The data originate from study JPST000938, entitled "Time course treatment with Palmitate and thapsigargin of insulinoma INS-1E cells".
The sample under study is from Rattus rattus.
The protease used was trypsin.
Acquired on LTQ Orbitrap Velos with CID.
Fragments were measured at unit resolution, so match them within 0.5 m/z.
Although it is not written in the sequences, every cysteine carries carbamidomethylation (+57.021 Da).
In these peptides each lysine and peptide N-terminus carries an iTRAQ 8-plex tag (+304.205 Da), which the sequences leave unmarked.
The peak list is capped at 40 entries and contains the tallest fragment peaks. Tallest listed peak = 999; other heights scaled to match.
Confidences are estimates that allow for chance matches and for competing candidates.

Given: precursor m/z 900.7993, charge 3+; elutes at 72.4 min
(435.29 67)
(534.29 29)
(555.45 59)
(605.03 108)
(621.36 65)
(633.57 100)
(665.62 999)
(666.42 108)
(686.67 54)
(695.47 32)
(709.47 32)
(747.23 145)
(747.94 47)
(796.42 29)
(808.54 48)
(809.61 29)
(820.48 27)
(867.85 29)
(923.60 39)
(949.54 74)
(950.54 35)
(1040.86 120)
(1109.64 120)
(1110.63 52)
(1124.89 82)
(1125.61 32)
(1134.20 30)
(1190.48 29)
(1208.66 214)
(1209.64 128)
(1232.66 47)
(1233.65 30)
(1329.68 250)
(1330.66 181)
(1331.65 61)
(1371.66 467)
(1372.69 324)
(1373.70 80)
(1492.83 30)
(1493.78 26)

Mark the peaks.
435.29 [y3] | 534.29 [y4] | 605.03 [b8^2] | 621.36 [y5] | 665.62 [y12^2] | 695.47 [b3] | 747.23 [y13^2] | 796.42 [y14^2] | 808.54 [b4] | 809.61 [b4+i] | 820.48 [y7] | 923.60 [b5] | 949.54 [y8] | 950.54 [y8+i] | 1040.86 [b16^2] | 1109.64 [b7] | 1110.63 [b7+i] | 1124.89 [b18-H2O^2] | 1208.66 [b8] | 1209.64 [b8+i] | 1232.66 [y11] | 1233.65 [y11+i] | 1329.68 [y12] | 1330.66 [y12+i] | 1371.66 [b9] | 1372.69 [b9+i] | 1492.83 [y13] | 1493.78 [y13+i]

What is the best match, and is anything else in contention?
{"YQVLDGEVYPPSVEQASVLM[+15.9949]R": "99%"}

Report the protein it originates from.
Prostaglandin G/H synthase 1 (Ptgs1, Q63921, Rattus norvegicus), residues 256 to 276.

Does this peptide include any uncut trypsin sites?
The peptide contains none.

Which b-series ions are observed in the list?
b3, b4, b5, b7, b8, b9 and b16.